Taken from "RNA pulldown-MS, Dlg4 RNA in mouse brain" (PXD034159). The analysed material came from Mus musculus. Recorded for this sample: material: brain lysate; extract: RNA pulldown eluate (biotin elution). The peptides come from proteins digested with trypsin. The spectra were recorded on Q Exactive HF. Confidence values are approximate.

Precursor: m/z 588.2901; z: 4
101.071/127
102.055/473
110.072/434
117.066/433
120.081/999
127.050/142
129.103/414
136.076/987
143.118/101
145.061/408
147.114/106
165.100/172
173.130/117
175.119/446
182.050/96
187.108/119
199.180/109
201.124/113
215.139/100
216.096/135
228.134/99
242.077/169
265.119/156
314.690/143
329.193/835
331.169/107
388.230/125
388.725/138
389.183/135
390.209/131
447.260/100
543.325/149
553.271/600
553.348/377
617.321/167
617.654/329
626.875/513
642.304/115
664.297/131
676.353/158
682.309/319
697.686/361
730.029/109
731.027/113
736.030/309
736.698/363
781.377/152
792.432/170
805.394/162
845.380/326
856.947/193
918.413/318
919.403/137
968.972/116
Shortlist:
1) GSDGPSHESEDFPRPLVTLPGR (confidence 90%)
PTMs: none; Error: -1.5 ppm; Intensity explained: 53%; From protein: Splicing factor 1 (Sf1, Q64213); Species: Mus musculus; Neutral mass: 2349.131 Da
Ion assignments:
* 175.119 = y1
* 329.193 = y3
* 165.100 = y3^2+
* 543.325 = y5
* 553.348 = y10^2+
* 626.875 = y11^2+
* 792.432 = y14^2+
* 856.947 = y15^2+
* 617.321 = y16^3+
* 697.686 = y19^3+
* 736.030 = y20^3+
* 145.061 = b2
* 127.050 = b2-18
* 242.077 = b3-18
* 117.066 = a2
* 173.130 = internal-VT-28
* 201.124 = internal-VT
* 215.139 = internal-TL
* 102.055 = imm. E
* 110.072 = imm. H
* 120.081 = imm. F
* 617.654 = y16^3+ isotope